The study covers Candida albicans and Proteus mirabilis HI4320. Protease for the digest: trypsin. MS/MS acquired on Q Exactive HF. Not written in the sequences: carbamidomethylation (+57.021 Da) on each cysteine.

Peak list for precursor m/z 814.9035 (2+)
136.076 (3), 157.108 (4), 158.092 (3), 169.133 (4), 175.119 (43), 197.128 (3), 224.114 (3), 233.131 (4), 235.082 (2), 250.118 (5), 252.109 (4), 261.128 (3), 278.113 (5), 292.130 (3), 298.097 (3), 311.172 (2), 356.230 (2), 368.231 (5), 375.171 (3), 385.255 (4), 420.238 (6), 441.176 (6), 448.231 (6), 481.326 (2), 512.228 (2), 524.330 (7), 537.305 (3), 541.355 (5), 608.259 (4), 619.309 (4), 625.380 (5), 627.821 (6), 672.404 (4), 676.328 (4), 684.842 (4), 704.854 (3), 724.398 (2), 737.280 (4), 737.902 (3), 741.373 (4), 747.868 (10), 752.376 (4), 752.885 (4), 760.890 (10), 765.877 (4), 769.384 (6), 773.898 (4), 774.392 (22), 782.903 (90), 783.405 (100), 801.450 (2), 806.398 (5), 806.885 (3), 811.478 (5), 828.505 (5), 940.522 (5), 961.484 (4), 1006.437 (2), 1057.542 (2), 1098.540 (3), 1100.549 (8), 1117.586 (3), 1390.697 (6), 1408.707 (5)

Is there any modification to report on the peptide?
Yes (oxidation on M1).

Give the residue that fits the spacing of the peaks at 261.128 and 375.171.
The step is 114.043; asparagine (N) has residue mass 114.043 and matches it.

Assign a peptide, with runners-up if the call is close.
M(ox)LNHCESVTPLRR
Estimated confidence: near certain
Also possible: n/a

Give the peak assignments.
157.11 = y1-H2O; 158.09 = y1-NH3; 175.12 = y1; 197.13 = b2-CH4SO; 233.13 = a2; 261.13 = b2; 311.17 = b3-CH4SO; 375.17 = b3; 448.23 = b4-CH4SO; 512.23 = b4; 524.33 = y4-NH3; 541.36 = y4; 608.26 = b5-CH4SO; 619.31 = y10-NH3++; 625.38 = y5-NH3; 627.82 = y10++; 676.33 = y11-NH3++; 684.84 = y11++; 782.90 = prec-CH4SO++; 783.41 = prec-CH4SO++ 13C; 806.40 = prec-NH3++; 811.48 = y7-NH3; 828.51 = y7; 940.52 = y8-NH3; 1100.55 = y9-NH3; 1117.59 = y9; 1390.70 = b12-CH4SO

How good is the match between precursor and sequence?
The error is +0.1 ppm relative to the theoretical m/z of 814.9034.

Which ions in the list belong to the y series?
y1, y4, y7, y9, y10 and y11.

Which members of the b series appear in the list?
b2, b3 and b4.